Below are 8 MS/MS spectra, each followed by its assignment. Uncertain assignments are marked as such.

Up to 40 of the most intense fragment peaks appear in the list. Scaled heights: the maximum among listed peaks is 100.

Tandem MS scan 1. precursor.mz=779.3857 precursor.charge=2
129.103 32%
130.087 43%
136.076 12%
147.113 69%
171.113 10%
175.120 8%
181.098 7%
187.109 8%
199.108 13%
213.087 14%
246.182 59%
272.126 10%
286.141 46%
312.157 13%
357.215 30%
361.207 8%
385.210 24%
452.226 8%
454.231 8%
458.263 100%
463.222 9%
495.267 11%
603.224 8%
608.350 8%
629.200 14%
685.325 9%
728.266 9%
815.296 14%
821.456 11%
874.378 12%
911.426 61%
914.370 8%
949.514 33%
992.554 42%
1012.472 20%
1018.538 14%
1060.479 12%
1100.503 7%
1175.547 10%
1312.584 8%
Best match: no confident match

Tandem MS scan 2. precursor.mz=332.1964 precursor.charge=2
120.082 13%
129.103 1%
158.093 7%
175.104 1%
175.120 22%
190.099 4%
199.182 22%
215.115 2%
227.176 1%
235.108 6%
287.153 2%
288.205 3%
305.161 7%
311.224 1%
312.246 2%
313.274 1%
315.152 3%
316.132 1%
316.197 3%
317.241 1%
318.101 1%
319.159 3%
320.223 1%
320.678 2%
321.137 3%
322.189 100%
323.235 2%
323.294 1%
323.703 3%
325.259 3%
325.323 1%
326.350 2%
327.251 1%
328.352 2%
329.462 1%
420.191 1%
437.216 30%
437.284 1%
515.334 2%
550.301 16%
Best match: not identified

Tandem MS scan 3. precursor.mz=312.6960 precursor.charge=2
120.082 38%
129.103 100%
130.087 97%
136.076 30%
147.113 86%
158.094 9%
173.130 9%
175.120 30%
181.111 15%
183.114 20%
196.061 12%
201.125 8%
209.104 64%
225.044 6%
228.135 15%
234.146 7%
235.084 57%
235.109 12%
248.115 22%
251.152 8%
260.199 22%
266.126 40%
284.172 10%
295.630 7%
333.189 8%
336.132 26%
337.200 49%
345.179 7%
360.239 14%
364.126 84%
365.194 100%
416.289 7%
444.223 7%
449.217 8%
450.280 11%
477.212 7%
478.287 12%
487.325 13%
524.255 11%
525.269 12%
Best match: no peptide assigned

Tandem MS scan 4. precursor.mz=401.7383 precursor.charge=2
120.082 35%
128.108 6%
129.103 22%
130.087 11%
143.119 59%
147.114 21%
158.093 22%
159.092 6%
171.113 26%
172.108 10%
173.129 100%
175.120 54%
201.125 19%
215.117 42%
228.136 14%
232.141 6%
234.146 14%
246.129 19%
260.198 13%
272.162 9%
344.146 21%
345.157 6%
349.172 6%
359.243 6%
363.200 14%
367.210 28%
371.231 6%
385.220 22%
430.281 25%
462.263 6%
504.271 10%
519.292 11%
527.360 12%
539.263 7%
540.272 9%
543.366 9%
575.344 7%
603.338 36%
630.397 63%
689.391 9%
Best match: INLLDSK
Confidence in the match: good, 90%
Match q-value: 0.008
Peak assignments:
147.114,y1
234.146,y2
349.172,y3
462.263,y4
575.344,y5
689.391,y6
228.136,b2
129.103,y1-H2O
130.087,y1-NH3

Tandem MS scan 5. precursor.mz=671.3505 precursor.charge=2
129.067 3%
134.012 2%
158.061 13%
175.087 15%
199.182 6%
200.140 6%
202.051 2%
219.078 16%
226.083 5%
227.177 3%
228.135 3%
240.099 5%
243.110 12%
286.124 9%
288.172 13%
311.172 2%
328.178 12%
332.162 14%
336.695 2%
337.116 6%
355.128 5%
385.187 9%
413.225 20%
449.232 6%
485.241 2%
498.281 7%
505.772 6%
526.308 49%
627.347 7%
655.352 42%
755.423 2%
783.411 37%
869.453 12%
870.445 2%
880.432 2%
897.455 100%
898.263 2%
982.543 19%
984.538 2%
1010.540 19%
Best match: no peptide assigned

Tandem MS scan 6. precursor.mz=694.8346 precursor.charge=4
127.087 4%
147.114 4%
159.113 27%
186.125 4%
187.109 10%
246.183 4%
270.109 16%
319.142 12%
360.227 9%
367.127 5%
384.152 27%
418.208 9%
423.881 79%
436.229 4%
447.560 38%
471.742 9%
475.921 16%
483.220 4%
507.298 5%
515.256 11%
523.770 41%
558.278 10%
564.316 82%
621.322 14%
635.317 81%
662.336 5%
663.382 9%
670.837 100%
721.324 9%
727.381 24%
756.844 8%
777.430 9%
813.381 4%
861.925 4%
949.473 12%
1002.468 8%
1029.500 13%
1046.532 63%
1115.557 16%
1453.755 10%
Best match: VSDDAIQQANRAAIDSHLM(ox)QM(ox)SSQK
Confidence in the match: tentative, 40%
Peak assignments:
147.114,y1
187.109,b2
635.317,b12^2
670.837,b13^2
1453.755,b14
727.381,b14^2
159.113,a2

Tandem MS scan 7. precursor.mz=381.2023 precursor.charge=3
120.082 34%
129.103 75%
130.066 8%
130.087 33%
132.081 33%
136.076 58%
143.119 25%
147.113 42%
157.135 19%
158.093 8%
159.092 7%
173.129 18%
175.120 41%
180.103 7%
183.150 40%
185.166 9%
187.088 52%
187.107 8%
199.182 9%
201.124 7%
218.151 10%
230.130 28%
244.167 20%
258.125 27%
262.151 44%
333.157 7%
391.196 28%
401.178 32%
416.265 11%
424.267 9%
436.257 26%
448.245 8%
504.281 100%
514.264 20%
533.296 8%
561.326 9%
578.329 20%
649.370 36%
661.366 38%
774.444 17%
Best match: none found

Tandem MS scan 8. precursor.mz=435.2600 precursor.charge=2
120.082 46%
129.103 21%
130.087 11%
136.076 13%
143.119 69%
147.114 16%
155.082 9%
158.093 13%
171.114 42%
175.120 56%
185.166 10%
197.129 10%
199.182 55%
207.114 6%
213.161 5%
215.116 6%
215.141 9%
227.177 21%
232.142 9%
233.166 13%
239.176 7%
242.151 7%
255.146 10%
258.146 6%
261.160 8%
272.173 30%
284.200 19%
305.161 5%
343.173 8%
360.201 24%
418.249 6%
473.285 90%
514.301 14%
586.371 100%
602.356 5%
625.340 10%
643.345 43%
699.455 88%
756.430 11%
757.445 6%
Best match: LLELEPR
Confidence in the match: good, 85%
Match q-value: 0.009
Peak assignments:
175.120,y1
272.173,y2
514.301,y4
643.345,y5
756.430,y6
227.177,b2
158.093,y1-NH3
255.146,y2-NH3
625.340,y5-H2O
199.182,a2

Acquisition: This sample is of Arabidopsis thaliana origin. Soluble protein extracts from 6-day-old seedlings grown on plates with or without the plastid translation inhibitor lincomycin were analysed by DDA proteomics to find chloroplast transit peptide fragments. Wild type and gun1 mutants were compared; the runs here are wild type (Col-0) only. The digest was prepared with trypsin. Measured on Q Exactive.